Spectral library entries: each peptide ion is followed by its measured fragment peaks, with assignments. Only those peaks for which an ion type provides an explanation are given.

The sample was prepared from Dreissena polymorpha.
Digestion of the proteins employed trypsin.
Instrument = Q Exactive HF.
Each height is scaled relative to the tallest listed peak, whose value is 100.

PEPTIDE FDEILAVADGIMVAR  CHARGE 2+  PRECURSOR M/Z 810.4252
392.146 100 (b3)
1002.538 86 (y10)
832.432 73 (y8)
646.373 72 (y6)
1115.615 70 (y11)
931.503 68 (y9)
120.081 63 (imm. F)
263.103 55 (b2)
199.180 52 (internal IL-CO)
505.230 43 (b4)
175.119 42 (y1)
1126.573 39 (b11-H2O)
227.176 37 (internal IL)
358.162 36 (internal DEI)
245.077 32 (internal DE)
761.389 32 (y7)
215.139 22 (internal EI-CO)
235.108 11 (a2)
476.266 11 (y4)
243.135 10 (internal EI)
1228.716 9 (y12)
242.150 9 (internal AVA)
185.128 8 (internal LA)
171.112 7 (internal AV)
Certainty: 99%